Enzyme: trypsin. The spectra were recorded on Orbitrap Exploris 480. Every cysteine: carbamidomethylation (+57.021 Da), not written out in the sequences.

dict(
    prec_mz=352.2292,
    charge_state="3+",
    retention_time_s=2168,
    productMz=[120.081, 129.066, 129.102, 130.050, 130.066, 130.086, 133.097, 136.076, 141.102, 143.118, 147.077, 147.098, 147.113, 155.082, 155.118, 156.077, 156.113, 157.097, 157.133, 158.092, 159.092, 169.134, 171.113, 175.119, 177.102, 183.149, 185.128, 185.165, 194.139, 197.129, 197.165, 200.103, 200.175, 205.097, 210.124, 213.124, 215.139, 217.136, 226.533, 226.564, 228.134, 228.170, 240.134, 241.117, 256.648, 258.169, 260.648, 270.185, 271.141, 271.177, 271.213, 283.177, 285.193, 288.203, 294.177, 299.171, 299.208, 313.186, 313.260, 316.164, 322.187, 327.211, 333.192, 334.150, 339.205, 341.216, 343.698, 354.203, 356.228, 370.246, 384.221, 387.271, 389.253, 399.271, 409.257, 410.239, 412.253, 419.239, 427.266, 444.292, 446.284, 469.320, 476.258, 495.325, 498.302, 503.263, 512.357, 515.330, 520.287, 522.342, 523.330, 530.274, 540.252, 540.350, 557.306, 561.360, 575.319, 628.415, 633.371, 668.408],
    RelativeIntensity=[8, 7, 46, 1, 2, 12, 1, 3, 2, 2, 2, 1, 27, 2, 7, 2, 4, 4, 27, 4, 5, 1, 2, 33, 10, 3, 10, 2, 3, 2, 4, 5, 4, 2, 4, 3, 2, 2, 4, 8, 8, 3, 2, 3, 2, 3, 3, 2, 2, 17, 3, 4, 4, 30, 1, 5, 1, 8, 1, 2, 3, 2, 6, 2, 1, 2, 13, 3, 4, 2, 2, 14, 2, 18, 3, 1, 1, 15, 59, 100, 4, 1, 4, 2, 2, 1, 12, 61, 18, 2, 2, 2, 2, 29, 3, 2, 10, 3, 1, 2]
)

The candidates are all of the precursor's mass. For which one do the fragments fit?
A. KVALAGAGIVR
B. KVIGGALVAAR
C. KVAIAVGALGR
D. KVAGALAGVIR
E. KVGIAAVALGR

D (KVAGALAGVIR).

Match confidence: 99%
Labelled peaks: 129.066 int. AG | 129.102 int. GV-CO | 141.102 b3-H2O++ | 143.118 int. VA-CO | 157.097 int. GV | 157.133 int. AL-CO | 158.092 y1-NH3 | 171.113 int. VA | 175.119 y1 | 185.128 int. AL | 194.139 y3++ | 200.103 int. AGA | 200.175 a2 | 228.134 int. VAG | 228.170 b2 | 258.169 y5++ | 271.177 y2-NH3 | 271.213 a3 | 288.203 y2 | 299.171 int. VAGA | 299.208 b3 | 313.186 int. AGAL | 339.205 b4-NH3 | 341.216 int. LAGV | 356.228 b4 | 370.246 y3-NH3 | 387.271 y3 | 399.271 a5 | 409.257 b5-H2O | 410.239 b5-NH3 | 427.266 b5 | 444.292 y4 | 498.302 y5-NH3 | 512.357 a6 | 515.330 y5 | 522.342 b6-H2O | 540.350 b6 | 628.415 y6 | 668.408 b8